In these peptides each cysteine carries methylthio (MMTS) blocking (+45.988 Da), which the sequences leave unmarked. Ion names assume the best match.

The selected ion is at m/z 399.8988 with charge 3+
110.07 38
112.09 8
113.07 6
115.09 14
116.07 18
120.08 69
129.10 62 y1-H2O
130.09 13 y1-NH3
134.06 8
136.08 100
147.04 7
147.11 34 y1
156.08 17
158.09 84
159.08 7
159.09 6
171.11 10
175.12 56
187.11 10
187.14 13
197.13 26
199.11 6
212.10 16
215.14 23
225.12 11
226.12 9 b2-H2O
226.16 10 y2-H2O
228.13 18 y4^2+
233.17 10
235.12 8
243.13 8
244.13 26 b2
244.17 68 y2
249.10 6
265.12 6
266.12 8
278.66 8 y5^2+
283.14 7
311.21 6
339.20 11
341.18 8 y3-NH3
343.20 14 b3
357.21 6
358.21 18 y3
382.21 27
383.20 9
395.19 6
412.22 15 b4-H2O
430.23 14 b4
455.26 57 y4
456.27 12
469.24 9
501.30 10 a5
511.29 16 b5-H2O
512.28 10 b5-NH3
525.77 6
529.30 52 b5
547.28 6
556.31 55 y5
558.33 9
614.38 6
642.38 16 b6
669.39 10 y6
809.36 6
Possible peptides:
- KDVSVITPNPK (secure, 99%)
Mods: none
Chemical formula: C53H92N14O17
Mass error: -1.6 ppm
Matched intensity: 43%
Bond coverage: 9 of 10
Precursor neutral mass: 1196.675 Da
Order not fixed by the main ion series: K1-D2

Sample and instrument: The digestion used trypsin. For these measurements the instrument was Orbitrap Exploris 480 and fragmentation was done by HCD.